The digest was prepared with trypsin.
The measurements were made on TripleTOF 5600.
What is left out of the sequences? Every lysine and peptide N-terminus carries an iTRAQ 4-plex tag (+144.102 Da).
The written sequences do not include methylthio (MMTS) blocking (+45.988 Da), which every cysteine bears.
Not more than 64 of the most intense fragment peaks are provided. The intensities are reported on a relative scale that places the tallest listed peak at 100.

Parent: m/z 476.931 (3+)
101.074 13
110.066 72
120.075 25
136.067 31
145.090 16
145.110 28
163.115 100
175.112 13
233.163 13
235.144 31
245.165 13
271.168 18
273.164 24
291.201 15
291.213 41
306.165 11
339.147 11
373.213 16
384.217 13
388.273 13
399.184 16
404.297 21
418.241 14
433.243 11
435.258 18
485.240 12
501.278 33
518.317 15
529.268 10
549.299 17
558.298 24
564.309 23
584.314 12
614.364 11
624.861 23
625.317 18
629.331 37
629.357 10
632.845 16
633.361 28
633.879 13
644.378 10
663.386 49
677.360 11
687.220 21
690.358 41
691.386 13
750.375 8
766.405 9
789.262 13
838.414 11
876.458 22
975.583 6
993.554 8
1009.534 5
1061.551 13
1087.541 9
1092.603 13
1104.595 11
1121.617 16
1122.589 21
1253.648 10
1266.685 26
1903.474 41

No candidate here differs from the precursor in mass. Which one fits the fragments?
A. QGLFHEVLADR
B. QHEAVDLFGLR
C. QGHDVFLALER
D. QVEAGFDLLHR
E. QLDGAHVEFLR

QLDGAHVEFLR, listed as E. Matched b and y ions per candidate: 1 for A, 1 for B, 1 for C, 4 for D and 8 for E.

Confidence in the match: confident, 99%
Ion assignments: y4 at 564.309, y5 at 663.386, b1 at 273.164, b3 at 501.278, b4 at 558.298, b5 at 629.331, b6 at 766.405, b7++ at 433.243, y3-NH3 at 418.241, cleaved tag at 145.110